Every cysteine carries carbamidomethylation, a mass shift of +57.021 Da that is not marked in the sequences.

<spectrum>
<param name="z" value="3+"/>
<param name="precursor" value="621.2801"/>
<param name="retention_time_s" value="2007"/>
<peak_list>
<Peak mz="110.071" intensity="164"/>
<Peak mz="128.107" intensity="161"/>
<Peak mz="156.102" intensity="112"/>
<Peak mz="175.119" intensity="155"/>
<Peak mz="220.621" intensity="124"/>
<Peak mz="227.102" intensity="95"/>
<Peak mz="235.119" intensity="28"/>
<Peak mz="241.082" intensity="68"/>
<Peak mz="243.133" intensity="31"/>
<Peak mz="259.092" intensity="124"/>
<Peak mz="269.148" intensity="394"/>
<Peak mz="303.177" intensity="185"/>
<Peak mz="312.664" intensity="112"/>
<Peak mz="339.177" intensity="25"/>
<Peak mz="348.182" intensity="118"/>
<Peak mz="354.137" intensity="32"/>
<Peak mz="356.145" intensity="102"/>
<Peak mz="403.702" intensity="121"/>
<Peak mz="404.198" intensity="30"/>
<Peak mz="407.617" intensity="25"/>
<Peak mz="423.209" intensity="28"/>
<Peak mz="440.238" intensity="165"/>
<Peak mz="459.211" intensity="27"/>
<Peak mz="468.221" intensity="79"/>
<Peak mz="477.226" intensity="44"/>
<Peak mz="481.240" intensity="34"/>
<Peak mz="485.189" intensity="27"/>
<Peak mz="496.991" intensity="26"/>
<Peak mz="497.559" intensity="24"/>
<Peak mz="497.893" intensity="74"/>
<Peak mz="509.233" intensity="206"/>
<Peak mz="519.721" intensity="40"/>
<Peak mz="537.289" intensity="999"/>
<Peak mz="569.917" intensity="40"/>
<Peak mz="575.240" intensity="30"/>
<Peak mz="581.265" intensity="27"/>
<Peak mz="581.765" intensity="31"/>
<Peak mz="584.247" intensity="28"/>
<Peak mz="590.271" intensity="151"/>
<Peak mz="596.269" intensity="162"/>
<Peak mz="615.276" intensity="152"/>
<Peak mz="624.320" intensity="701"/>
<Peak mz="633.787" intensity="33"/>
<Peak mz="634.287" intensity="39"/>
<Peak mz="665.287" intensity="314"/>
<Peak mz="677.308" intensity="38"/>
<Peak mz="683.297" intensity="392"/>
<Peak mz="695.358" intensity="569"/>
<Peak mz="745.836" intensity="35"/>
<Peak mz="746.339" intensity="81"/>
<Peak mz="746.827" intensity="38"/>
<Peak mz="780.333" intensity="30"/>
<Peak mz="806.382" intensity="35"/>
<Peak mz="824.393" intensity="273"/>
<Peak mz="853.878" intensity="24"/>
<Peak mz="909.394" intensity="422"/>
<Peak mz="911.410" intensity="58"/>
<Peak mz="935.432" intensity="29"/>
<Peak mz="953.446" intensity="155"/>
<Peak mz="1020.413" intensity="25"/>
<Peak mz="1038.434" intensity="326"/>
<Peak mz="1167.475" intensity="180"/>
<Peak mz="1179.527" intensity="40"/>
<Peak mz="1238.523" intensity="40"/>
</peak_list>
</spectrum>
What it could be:
1) (+42.01)-LSEHSSPEEEASPHQR, 99%
Mods: acetylation on the N-terminus | Formula: C76H116N24O31 | Theoretical neutral mass: 1860.8238 Da | Precursor error: -2.9 ppm | Protein match: Protein phosphatase 1 regulatory subunit 1B (PPP1R1B, Q9UD71) | Location: 41-56
Assigned peaks:
y1	175.119
y2	303.177
y3	440.238
y3++	220.621
y4	537.289
y4++	269.148
y5	624.320
y5++	312.664
y6	695.358
y6++	348.182
y7	824.393
y8	953.446
y8++	477.226
y10	1179.527
y10++	590.271
y11++	633.787
y12++	677.308
y13++	745.836
y13+++	497.559
y15++	853.878
b1	156.102
b2	243.133
b4	509.233
b5	596.269
b6	683.297
b8	909.394
b9	1038.434
b9++	519.721
b10	1167.475
b10++	584.247
b11	1238.523
b14++	780.333
y3-NH3	423.209
y6-H2O++	339.177
y7-H2O	806.382
y7-H2O++	403.702
y8-H2O	935.432
y8-H2O++	468.221
y10-H2O++	581.265
b6-H2O	665.287
b10-H2O++	575.240
a1	128.107
a4	481.240
precursor-H2O+++	615.276
int(PE)	227.102
int(PH)	235.119
int(EE-H2O)	241.082
int(EE)	259.092
int(PEE)	356.145
int(PEEE)	485.189
imm. H	110.071
y10-H2O++ isotope	581.765
y11++ isotope	634.287

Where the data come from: Organism: Homo sapiens. Protease: trypsin. Fragmentation was done with HCD.